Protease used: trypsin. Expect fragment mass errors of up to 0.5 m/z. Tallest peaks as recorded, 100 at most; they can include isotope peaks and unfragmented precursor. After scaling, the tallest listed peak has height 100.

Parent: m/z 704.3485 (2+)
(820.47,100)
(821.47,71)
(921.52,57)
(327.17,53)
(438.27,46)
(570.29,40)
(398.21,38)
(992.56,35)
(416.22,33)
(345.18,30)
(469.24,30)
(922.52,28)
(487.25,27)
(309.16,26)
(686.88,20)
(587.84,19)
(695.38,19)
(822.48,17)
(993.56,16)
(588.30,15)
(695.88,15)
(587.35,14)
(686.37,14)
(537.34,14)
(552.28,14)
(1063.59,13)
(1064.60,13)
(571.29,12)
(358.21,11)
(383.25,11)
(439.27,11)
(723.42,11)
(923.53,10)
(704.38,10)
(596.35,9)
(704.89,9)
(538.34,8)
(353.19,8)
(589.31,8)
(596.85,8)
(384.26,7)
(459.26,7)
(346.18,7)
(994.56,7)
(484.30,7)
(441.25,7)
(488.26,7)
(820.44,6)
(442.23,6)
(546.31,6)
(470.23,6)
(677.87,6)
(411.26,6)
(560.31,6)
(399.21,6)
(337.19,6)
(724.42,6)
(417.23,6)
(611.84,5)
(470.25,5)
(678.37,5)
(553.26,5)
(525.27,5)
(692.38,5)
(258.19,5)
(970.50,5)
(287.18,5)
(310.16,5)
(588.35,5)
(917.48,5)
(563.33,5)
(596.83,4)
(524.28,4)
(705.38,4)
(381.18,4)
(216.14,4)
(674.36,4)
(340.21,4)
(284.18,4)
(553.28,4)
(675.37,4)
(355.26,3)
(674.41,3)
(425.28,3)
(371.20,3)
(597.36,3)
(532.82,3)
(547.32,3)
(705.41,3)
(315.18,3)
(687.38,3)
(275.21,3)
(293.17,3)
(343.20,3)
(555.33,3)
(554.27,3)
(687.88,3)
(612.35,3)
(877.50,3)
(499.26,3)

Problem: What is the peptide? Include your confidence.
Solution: ESQAATPWVYQK
Estimated probability: 99%

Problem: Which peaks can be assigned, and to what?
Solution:
820.47 → y6
921.52 → y7
327.17 → b3-H2O
438.27 → y3
570.29 → b6-H2O
398.21 → b4-H2O
992.56 → y8
416.22 → b4
345.18 → b3
469.24 → b5-H2O
922.52 → y7+i
487.25 → b5
695.38 → precursor-H2O²⁺
993.56 → y8+i
588.30 → b6
587.35 → y10-H2O²⁺
537.34 → y4
1063.59 → y9
439.27 → y3+i
723.42 → y5
596.35 → y10²⁺
459.26 → a5
488.26 → b5+i
560.31 → a6
724.42 → y5+i
417.23 → b4+i
258.19 → y2-NH3
970.50 → b9
275.21 → y2